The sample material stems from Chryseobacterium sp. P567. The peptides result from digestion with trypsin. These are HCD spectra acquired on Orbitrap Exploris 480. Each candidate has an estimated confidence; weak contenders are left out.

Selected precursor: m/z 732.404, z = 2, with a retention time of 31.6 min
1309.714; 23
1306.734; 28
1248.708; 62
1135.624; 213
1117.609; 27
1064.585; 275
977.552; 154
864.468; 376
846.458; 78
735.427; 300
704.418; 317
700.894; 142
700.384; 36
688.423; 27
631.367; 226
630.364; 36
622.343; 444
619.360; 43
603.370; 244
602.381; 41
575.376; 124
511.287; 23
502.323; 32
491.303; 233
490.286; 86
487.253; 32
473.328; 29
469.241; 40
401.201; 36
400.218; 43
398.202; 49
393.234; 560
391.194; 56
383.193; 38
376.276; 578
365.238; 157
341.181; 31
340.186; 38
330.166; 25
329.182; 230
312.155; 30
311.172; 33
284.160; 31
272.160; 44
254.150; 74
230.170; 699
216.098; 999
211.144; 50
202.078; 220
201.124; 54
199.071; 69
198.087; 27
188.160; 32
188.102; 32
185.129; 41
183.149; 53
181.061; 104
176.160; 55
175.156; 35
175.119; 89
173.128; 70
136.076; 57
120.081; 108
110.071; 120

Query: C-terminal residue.
That is lysine (K).

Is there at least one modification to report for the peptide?
Yes, it bears a TMT 6/10/11-plex tag on K11.

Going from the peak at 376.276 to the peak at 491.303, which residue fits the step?
They sit 115.027 apart, and that matches aspartate (D) (residue mass 115.027).

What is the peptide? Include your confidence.
SQIASIEIMDK[TMT6plex]
Estimated confidence: 99%

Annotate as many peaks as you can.
173.128: internal-SI-28, 185.129: internal-IA, 188.102: a2, 198.087: b2-18, 199.071: b2-17, 201.124: internal-SI, 216.098: b2, 230.170: cleaved tag, 254.150: internal-IAS-18, 272.160: internal-IAS, 311.172: b3-18, 312.155: b3-17, 329.182: b3, 330.166: internal-SIE, 376.276: y1, 383.193: b4-17, 400.218: b4, 401.201: internal-ASIE, 469.241: b5-18, 487.253: b5, 491.303: y2, 622.343: y3, 735.427: y4, 846.458: y5-18, 864.468: y5, 977.552: y6, 1064.585: y7, 1117.609: y8-18, 1135.624: y8, 1248.708: y9

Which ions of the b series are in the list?
b2, b3, b4 and b5.

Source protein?
Translocation/assembly module TamB (EU348_15215, A0A411DQ54, Chryseobacterium indologenes), residues 535 to 545.